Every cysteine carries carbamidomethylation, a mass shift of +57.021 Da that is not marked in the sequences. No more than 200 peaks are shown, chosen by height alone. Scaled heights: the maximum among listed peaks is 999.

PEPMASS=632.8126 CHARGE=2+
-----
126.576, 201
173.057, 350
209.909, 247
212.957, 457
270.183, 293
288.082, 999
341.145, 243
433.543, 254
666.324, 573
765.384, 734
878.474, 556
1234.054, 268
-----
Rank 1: DGDVLVFENTR, probability 99%
Mods: none | Calculated mass: 1263.6095 Da | Matched intensity: 62% | Protein: Phosphoglycerate kinase (pgk, Q833I9) | Observed mass: 1263.611 Da | Order not fixed by the main ion series: D1-G2, F7-R11
Interpreted peaks: b_2 at 173.057; b_3 at 288.082; y_5 at 666.324; y_6 at 765.384; y_7 at 878.474

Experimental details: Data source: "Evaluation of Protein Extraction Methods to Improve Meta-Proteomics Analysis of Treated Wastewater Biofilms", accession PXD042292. Peptides were generated by digestion with trypsin. Source instrument: Q Exactive HF.